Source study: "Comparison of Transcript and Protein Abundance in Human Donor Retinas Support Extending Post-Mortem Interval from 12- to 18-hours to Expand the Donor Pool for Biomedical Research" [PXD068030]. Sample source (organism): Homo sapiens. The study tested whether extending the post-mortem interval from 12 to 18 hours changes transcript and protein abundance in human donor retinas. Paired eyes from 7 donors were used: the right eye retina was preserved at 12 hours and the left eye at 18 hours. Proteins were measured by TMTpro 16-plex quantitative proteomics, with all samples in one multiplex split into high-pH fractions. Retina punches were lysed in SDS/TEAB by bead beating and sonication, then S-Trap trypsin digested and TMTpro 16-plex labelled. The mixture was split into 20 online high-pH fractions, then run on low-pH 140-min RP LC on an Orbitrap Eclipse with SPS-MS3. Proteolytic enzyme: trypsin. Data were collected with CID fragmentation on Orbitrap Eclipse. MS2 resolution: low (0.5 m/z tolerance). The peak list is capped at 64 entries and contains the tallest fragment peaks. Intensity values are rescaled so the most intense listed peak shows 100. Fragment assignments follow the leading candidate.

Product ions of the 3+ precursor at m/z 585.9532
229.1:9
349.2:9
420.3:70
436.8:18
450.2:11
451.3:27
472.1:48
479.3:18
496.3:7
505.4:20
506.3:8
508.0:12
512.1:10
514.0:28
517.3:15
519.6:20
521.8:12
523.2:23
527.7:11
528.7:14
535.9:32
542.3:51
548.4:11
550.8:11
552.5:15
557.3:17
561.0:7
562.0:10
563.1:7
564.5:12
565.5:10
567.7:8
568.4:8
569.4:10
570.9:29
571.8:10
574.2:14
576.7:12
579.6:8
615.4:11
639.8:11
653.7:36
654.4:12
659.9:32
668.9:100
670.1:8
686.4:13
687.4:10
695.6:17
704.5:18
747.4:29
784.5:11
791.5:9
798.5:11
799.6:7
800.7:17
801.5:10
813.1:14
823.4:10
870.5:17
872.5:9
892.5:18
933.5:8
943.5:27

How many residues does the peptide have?
Length: 12 residues.

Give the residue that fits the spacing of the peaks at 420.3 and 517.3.
The spacing of 97.0 matches proline (P), whose residue mass is 97.1.

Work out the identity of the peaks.
349.2 → y3 +C(cam)GL
450.2 → y4 +T
686.4 → y6 +VH
823.4 → y7 +H
505.4 → y8^2 +W
668.9 → y11^2 +PTE
420.3 → b1 +(tmtpro)-D
517.3 → b2 +P
747.4 → b4 +TE
933.5 → b5 +W
535.9 → b6^2 +H
653.7 → b8^2 +VH
704.5 → b9^2 +T
784.5 → b10^2 +C(cam)
813.1 → b11^2 +G
542.3 → b11^3
496.3 → y8-H2O^2
561.0 → y9-H2O^2
659.9 → y11-H2O^2

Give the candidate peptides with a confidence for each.
(tmtpro)-DPTEWHVHTC(cam)GL
Match confidence: 99%
Other contenders: n/a

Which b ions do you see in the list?
b1, b2, b4, b5, b6, b8, b9, b10 and b11.

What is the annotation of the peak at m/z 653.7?
Ion b8^2 is the peak at m/z 653.7: the first 8 residues (DPTEWHVH), charge 2+.